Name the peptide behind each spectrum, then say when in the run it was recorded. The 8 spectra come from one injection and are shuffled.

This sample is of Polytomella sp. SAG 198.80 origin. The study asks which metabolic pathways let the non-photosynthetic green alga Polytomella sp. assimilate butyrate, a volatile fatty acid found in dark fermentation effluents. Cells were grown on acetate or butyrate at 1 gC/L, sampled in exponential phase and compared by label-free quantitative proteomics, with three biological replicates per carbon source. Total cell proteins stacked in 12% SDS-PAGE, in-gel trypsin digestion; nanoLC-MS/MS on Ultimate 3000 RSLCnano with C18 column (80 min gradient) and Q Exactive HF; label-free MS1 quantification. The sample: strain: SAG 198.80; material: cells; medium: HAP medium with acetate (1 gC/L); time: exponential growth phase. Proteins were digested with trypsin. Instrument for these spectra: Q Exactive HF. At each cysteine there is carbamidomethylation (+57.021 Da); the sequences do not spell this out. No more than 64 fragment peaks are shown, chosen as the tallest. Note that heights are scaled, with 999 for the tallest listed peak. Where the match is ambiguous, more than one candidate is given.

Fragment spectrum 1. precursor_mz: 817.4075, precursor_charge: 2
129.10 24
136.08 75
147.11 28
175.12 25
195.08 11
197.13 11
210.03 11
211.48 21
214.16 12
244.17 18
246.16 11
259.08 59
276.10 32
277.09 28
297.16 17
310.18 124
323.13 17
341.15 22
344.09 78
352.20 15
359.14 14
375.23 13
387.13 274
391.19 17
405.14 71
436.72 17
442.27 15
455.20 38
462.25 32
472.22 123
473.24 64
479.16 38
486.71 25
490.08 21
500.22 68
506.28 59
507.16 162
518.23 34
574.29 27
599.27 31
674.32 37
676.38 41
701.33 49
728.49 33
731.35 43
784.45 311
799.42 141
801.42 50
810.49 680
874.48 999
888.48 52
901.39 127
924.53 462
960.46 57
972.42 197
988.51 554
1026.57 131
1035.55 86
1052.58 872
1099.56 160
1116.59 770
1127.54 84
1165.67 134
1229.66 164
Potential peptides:
- EM(ox)QIQNPTAVM(ox)IAR | 0.99
Peak identities:
175.12 → y1
246.16 → y2
259.08 → b2-H2O
276.10 → int M(ox)Q
277.09 → b2
341.15 → b3-CH4SO
387.13 → b3-H2O
405.14 → b3
442.27 → y4-CH4SO
500.22 → b4-H2O
506.28 → y4
518.23 → b4
676.38 → y6
810.49 → y8-CH4SO
874.48 → y8
924.53 → y9-CH4SO
988.51 → y9
1052.58 → y10-CH4SO
1099.56 → y10-NH3
1116.59 → y10
1165.67 → y11-CH4SO
1229.66 → y11
Eluted at 18.2 min

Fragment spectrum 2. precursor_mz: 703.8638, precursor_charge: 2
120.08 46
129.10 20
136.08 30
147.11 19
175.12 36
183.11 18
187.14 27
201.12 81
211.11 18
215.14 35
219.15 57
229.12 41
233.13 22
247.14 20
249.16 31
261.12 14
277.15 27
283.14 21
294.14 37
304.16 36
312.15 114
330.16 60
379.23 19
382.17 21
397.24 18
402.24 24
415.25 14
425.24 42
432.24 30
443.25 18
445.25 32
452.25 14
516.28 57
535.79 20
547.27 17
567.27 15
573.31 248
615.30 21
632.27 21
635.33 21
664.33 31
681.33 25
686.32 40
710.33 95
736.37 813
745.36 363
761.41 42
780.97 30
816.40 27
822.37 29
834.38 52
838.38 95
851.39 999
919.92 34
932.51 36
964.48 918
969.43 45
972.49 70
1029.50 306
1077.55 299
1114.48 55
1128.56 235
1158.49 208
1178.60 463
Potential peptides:
- EVTLLDYGAGNVR | 0.99
Peak identities:
136.08 → immonium Y
175.12 → y1
187.14 → int TL-CO
201.12 → a2
211.11 → b2-H2O
215.14 → int TL
229.12 → b2
312.15 → b3-H2O
330.16 → b3
415.25 → a4
425.24 → b4-H2O
443.25 → b4
445.25 → y4
516.28 → y5
573.31 → y6
736.37 → y7
834.38 → y8-NH3
851.39 → y8
964.48 → y9
1077.55 → y10
1178.60 → y11
Eluted at 31.9 min

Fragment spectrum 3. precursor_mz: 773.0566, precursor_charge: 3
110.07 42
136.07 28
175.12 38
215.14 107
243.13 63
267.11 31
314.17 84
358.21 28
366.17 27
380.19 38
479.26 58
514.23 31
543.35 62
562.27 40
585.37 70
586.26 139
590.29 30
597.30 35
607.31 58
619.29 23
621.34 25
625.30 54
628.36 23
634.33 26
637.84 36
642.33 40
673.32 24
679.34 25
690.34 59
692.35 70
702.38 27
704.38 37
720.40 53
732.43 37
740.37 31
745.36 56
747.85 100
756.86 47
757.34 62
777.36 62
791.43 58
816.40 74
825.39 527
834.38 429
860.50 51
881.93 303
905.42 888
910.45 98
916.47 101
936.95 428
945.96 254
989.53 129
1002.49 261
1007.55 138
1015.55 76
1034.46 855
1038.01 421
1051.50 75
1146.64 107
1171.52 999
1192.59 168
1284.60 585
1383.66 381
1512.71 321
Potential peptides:
- ELALQIHEVLHEAGSQCQVR | 0.99
Peak identities:
110.07 → immonium H
175.12 → y1
215.14 → a2
243.13 → b2
267.11 → int HE
314.17 → b3
366.17 → int HEV
380.19 → int IHE
479.26 → int IHEV
562.27 → y4
586.26 → y10^2
690.34 → y5
692.35 → y12^2
747.85 → y13-H2O^2
756.86 → y13^2
777.36 → y6
816.40 → y14-H2O^2
825.39 → y14^2
834.38 → y7
881.93 → y15^2
905.42 → y8
916.47 → b8-H2O
936.95 → y16-H2O^2
945.96 → y16^2
1002.49 → y17^2
1015.55 → b9-H2O
1034.46 → y9
1038.01 → y18^2
1146.64 → b10
1171.52 → y10
1284.60 → y11
1383.66 → y12
1512.71 → y13
Eluted at 30.8 min

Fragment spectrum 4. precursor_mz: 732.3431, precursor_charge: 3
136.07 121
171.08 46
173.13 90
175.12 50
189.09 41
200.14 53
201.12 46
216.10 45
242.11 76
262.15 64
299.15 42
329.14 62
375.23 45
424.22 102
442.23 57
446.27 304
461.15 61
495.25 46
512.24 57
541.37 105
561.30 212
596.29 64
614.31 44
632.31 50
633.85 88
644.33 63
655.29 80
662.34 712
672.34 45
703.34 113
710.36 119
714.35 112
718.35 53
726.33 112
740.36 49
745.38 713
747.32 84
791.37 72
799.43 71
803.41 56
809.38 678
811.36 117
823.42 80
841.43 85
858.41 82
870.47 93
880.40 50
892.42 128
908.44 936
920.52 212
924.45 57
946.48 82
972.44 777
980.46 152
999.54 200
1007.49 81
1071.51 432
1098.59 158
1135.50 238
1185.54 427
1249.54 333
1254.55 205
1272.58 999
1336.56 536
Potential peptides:
- STASLATNISNYYM(ox)TDAISR | 0.99
Peak identities:
136.07 → immonium Y
171.08 → b2-H2O
173.13 → int SL-CO
175.12 → y1
189.09 → b2
201.12 → int SL
216.10 → int TN
242.11 → b3-H2O
262.15 → y2
329.14 → b4-H2O
375.23 → y3
442.23 → b5-H2O
446.27 → y4
561.30 → y5
614.31 → b7-H2O
644.33 → y6-H2O
662.34 → y6
745.38 → y7-CH4SO
791.37 → y7-H2O
809.38 → y7
841.43 → b9-H2O
908.44 → y8-CH4SO
946.48 → b10
972.44 → y8
1071.51 → y9-CH4SO
1135.50 → y9
1249.54 → y10
1272.58 → y11-CH4SO
Eluted at 35.6 min

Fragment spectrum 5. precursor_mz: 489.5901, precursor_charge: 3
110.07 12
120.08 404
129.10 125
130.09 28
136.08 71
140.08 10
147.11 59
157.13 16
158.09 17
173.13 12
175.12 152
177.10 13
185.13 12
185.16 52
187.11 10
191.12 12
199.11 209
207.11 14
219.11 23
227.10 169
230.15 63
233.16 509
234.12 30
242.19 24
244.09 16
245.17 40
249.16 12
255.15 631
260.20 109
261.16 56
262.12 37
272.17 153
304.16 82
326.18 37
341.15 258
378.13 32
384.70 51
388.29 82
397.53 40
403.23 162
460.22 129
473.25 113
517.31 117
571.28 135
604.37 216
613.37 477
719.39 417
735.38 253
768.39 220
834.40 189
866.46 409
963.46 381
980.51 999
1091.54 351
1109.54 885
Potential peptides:
- FLPENFDDTKLK | 0.99
Peak identities:
120.08 → immonium F
129.10 → y1-H2O
130.09 → y1-NH3
147.11 → y1
199.11 → int PE-CO
227.10 → int PE
230.15 → int TK
233.16 → a2
234.12 → int NF-CO
242.19 → y2-H2O
244.09 → int EN
245.17 → y4^2
260.20 → y2
261.16 → b2
262.12 → int NF
341.15 → int PEN
378.13 → int FDD
388.29 → y3
719.39 → y6
866.46 → y7
980.51 → y8
1091.54 → y9-H2O
1109.54 → y9
Eluted at 25.3 min

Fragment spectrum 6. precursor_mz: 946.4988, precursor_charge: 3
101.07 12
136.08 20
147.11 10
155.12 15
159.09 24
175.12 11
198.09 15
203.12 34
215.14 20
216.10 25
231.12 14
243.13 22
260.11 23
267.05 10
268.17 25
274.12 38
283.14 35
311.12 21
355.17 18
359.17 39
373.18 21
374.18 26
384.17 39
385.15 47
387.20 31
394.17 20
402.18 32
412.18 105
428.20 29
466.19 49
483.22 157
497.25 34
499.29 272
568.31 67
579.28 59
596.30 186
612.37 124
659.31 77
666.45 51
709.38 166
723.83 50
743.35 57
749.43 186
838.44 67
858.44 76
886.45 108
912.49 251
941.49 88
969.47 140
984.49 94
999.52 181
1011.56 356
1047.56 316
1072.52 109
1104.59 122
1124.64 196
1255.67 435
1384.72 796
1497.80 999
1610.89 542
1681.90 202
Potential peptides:
- VMQSWLPANEALLEMIVYHLPSPAK | 0.99
Peak identities:
101.07 → immonium Q
136.08 → immonium Y
147.11 → y1
159.09 → immonium W
198.09 → int QS-H2O
203.12 → a2
215.14 → int LE-CO
216.10 → int QS
231.12 → b2
243.13 → int LE
260.11 → int MQ
274.12 → int SW
283.14 → int PAN
359.17 → b3
387.20 → int SWL
402.18 → int QSW
412.18 → int PANE
428.20 → b4-H2O
483.22 → int PANEA
499.29 → y5
596.30 → int PANEAL
612.37 → y6
749.43 → y7
912.49 → y8
1011.56 → y9
1124.64 → y10
1255.67 → y11
1384.72 → y12
1497.80 → y13
1610.89 → y14
1681.90 → y15
Eluted at 65.3 min

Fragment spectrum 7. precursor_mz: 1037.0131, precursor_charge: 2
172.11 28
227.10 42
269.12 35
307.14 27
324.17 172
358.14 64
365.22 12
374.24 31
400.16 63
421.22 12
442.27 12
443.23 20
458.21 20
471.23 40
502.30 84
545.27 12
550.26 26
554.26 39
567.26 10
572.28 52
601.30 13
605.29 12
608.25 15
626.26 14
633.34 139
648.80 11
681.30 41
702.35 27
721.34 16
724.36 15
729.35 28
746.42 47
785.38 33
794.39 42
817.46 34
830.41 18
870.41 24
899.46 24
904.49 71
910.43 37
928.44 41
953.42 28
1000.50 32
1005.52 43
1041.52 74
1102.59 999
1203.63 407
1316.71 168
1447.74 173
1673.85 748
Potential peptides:
- GGPGMPEMLTPTSAIMGAGLGK | 0.99
Peak identities:
227.10 → int PE
269.12 → b4
358.14 → int MPE
374.24 → y4
400.16 → b5
443.23 → int MLTP
471.23 → int PEML
502.30 → y6
601.30 → int PTSAIM
608.25 → b7-H2O
626.26 → b7
633.34 → y7
746.42 → y8
817.46 → y9
904.49 → y10
953.42 → b10-H2O
1005.52 → y11
1102.59 → y12
1203.63 → y13
1316.71 → y14
1447.74 → y15
1673.85 → y17
Eluted at 48.4 min

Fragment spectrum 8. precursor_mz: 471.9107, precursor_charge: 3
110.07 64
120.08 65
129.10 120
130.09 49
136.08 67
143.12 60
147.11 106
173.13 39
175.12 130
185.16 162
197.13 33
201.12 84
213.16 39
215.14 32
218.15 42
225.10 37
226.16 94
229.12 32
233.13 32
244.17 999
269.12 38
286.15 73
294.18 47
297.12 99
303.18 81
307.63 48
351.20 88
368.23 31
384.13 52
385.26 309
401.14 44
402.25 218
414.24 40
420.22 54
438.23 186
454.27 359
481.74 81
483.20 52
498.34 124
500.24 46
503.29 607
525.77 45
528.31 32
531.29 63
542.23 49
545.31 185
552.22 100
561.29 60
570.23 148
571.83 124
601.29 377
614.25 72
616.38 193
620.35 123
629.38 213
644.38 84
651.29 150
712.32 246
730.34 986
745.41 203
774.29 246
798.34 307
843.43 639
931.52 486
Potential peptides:
- VDMHSVEITVQR | 0.99
Peak identities:
110.07 → immonium H
175.12 → y1
286.15 → y2-NH3
303.18 → y2
384.13 → int DMH
402.25 → y3
414.24 → y7-NH3^2
483.20 → b4
503.29 → y4
552.22 → b5-H2O
570.23 → b5
616.38 → y5
651.29 → b6-H2O
745.41 → y6
798.34 → b7
931.52 → y8
Eluted at 20.4 min